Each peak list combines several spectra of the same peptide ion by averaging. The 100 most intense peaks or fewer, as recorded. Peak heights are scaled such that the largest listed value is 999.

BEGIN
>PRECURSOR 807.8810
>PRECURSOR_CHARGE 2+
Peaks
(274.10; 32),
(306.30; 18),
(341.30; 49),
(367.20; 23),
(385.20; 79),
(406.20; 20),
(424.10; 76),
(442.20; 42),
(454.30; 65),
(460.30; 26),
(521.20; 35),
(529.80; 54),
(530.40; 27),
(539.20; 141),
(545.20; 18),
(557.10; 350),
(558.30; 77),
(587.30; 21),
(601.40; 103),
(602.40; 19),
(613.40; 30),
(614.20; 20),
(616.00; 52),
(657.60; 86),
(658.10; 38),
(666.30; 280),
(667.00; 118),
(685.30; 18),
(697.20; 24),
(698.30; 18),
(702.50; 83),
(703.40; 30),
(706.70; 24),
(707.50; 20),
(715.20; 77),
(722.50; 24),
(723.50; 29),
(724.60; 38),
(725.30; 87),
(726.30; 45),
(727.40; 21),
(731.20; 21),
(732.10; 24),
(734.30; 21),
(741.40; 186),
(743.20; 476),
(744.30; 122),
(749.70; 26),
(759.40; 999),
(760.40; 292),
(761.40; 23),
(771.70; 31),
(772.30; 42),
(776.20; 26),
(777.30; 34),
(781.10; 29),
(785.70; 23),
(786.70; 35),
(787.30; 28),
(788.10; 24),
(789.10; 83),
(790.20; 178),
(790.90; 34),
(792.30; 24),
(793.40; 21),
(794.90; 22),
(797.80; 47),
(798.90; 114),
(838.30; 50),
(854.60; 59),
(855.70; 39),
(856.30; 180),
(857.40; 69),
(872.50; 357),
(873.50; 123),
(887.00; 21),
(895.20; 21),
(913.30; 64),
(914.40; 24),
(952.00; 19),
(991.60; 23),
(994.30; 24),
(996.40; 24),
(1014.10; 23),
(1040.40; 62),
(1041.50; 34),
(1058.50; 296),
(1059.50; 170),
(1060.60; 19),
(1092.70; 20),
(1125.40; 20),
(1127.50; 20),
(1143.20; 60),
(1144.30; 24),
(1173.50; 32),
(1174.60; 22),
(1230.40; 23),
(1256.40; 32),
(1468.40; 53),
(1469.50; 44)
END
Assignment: Q(pyro)GDTGDWIGTFLGHK (secure, 99%)
Modified residues: cyclisation to pyroglutamate on Q1 | Chemical formula: C73H103N19O23 | Monoisotopic mass: 1613.7474 Da | Protein: Serine-threonine kinase receptor-associated protein (Strap, Q5XIG8) | Order taken from the database: Q1-D3, G13-K15
Fragment ions:
- y(7), 759.40
- b(7), 743.20
- y(8), 872.50
- b(6), 557.10
- y(9), 1058.50
- y(7) isotope, 760.40
- y(12)++, 666.30
- y(7)-H2O, 741.40
- b(8), 856.30
- y(9) isotope, 1059.50
- b(6)-H2O, 539.20
- y(8) isotope, 873.50
- b(7) isotope, 744.30
- parent-H2O++, 798.90
- y(5), 601.40
- b(7)-H2O, 725.30
- y(12)-H2O++, 657.60
- y(6), 702.50
- b(4), 385.20
- b(5)-H2O, 424.10
- b(8) isotope, 857.40
- y(4), 454.30
- b(9), 913.30
- b(8)-H2O, 838.30
- y(3), 341.30
- b(5), 442.20
- y(10), 1173.50
- y(6) isotope, 703.40
- b(9) isotope, 914.40
- b(10)-H2O, 996.40
- b(4)-H2O, 367.20
- y(10) isotope, 1174.60
- y(5) isotope, 602.40

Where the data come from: The sample under study is from Rattus norvegicus. Peptides were fragmented with CID. Fragment masses are of low resolution, good to about 0.5 m/z.